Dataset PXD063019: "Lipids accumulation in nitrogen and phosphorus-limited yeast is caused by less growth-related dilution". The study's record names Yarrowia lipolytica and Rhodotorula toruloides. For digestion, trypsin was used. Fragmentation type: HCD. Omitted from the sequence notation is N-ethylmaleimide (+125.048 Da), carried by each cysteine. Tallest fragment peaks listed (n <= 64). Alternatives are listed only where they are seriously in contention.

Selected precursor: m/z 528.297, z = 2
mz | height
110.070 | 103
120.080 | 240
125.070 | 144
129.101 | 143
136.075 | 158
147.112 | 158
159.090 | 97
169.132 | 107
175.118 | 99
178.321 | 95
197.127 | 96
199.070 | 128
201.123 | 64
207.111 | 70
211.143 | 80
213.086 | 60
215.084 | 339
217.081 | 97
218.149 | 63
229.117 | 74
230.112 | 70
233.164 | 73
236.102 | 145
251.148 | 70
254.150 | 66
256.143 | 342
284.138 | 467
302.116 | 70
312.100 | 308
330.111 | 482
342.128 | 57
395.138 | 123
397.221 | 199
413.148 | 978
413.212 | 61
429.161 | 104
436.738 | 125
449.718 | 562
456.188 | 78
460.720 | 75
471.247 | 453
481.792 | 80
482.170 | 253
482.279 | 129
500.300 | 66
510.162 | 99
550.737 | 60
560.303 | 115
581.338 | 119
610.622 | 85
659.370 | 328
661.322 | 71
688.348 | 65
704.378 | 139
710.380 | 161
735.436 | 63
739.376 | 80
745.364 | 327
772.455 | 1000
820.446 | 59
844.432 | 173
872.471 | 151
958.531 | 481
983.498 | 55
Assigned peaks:
147.112 y1 +K
218.149 y2 +A
560.303 y5 +NEV
659.370 y6 +V
772.455 y7 +L
958.531 y8 +W
284.138 b2 +PW
397.221 b3 +L
739.376 b6 +VNE
129.101 y1-H2O
201.123 y2-NH3
256.143 a2
159.090 W immonium
Candidate: PWLVNEVAK [high, 99%]
Chemical formula: C50H78N12O13 | Calculated monoisotopic mass: 1054.5811 Da | Precursor neutral mass: 1054.579 Da | Order taken from the database: N5-E6